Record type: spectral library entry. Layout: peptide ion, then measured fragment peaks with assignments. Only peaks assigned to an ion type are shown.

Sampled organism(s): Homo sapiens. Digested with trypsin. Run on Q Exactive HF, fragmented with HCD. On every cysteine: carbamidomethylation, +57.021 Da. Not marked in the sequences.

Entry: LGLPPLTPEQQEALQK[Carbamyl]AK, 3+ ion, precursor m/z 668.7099
(147.113,578)[y1] (171.113,387)[b2] (218.150,346)[y2]
(268.165,250)[int GLP] (284.197,341)[b3] (308.197,507)[int LPP]
(355.161,414)[int PEQ] (381.249,218)[b4] (389.251,408)[y3]
(409.245,774)[int PPLT] (517.310,600)[y4] (591.388,321)[b6]
(630.395,742)[y5] (635.342,956)[int PPLTPE] (656.847,484)[y11^2+]
(664.441,436)[a7] (674.424,326)[b7-H2O] (692.434,930)[b7]
(701.431,999)[y6] (813.448,233)[y7-NH3] (830.469,738)[y7]
(852.453,435)[y15-NH3^2+] (860.966,800)[y15^2+] (941.506,244)[y8-NH3]
(958.534,298)[y8]
Estimated probability: 90%